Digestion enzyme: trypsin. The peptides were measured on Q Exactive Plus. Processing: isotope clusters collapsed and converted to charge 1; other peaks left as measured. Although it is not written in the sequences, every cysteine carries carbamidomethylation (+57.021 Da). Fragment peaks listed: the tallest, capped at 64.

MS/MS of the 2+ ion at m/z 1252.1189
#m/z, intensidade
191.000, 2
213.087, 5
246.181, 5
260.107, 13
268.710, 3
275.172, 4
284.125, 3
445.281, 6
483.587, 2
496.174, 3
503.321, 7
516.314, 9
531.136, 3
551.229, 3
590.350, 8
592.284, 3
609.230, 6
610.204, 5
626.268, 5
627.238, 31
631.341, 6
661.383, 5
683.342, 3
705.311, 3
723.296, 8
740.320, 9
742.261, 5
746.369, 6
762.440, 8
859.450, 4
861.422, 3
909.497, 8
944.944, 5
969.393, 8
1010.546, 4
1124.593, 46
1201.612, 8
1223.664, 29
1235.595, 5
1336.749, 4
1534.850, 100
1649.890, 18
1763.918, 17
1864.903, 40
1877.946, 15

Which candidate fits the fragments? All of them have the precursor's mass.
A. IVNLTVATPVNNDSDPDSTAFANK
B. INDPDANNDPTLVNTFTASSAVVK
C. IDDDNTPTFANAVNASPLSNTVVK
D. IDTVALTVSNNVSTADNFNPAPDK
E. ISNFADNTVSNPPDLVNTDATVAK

The answer is B. Compare the matched b and y ions: 0 for A, 16 for B, 1 for C, 0 for D and 0 for E.

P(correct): 99%
Marked peaks:
y2 246.181
y5 503.321
y6 590.350
y7 661.383
y8 762.440
y9 909.497
y10 1010.546
y11 1124.593
y12 1223.664
y13 1336.749
y15 1534.850
y16 1649.890
y17 1763.918
y18 1877.946
b7 740.320
b9 969.393
b7-NH3 723.296
internal DP 213.087
internal PDA 284.125
internal PDANND 627.238